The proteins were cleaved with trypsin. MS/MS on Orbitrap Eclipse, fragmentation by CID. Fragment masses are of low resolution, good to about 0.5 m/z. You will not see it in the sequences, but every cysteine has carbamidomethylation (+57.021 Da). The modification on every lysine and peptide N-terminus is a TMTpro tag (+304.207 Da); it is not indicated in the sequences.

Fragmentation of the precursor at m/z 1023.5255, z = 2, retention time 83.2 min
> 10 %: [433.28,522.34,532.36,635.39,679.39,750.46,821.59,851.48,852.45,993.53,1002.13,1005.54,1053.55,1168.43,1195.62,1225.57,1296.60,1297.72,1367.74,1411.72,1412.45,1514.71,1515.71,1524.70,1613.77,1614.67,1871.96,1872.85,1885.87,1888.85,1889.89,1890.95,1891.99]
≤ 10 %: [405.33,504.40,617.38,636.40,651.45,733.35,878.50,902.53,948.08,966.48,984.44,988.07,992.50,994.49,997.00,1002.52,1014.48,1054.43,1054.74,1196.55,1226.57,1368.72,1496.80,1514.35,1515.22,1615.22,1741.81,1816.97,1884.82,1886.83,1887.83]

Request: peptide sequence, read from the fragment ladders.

Precursor neutral mass is 2045.036 Da (m/z 1023.5255, charge state 2+).

The y series is read from the C-terminus and starts from water plus a proton (19.018):
y 522.34: +503.32 = a gap consistent with A + K(+304.21)
y 635.39: +113.05 = L/I
y 851.48: +216.09 = a gap consistent with D + T, or E + S
y 966.48: +115.00 = D
y 1053.55: +87.07 = S
y 1168.43: +114.88 = D
y 1225.57: +57.14 = G
y 1296.60: +71.03 = A
y 1367.74: +71.14 = A
y 1514.71: +146.97 = F
y 1613.77: +99.06 = V
Remaining mass between the last y ion and MH+: 432.27 = Q with the terminal +304.21

From the N-terminus, the b series, with one proton (1.007) as its origin:
b1 433.28: +432.27 = Q with the terminal +304.21
b2 532.36: +99.08 = V
b3 679.39: +147.03 = F
b5 821.59: +142.20 = a mass that would fit A + A
b6 878.50: +56.91 = G
b7 993.53: +115.03 = D
b9 1195.62: +202.09 = a gap consistent with A + M, or D + S, or T + T
b11 1411.72: +216.10 = a gap consistent with D + T, or E + S
b12 1524.70: +112.98 = L/I
b 1871.96: +347.26 = a gap, left open
Step from the last b ion to MH+ less water: 156.07 = R

That gives QVFAAGDSD{216.10}L{347.26}R; these steps do not settle the rest. Mass does not tell L from I, so L stands for either.

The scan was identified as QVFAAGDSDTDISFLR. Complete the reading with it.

The gap of 216.10 is TD, calculated 216.075.
The gap of 347.26 is SFL, calculated 347.185.
Whole peptide: calculated 2045.039 Da, measured 2045.036.

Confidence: very high
Marked peaks: 405.33 a1 | 433.28 b1 | 504.40 a2 | 522.34 y4 | 532.36 b2 | 617.38 y5-H2O | 635.39 y5 | 636.40 y5 M+1 | 651.45 a3 | 679.39 b3 | 750.46 y6 or b4 | 821.59 b5 | 851.48 y7 | 852.45 y7 M+1 | 878.50 b6 | 966.48 y8 | 993.53 b7 | 994.49 b7 M+1 | 1014.48 p-H2O^2 | 1053.55 y9 | 1054.43 y9 M+1 | 1168.43 y10 | 1195.62 b9 | 1196.55 b9 M+1 | 1225.57 y11 | 1226.57 y11 M+1 | 1296.60 y12 | 1297.72 y12 M+1 | 1367.74 y13 | 1368.72 y13 M+1 | 1411.72 b11 | 1514.71 y14 | 1524.70 b12 | 1613.77 y15 | 1614.67 y15 M+1 | 1741.81 b14-NH3 | 1871.96 b15 | 1872.85 b15 M+1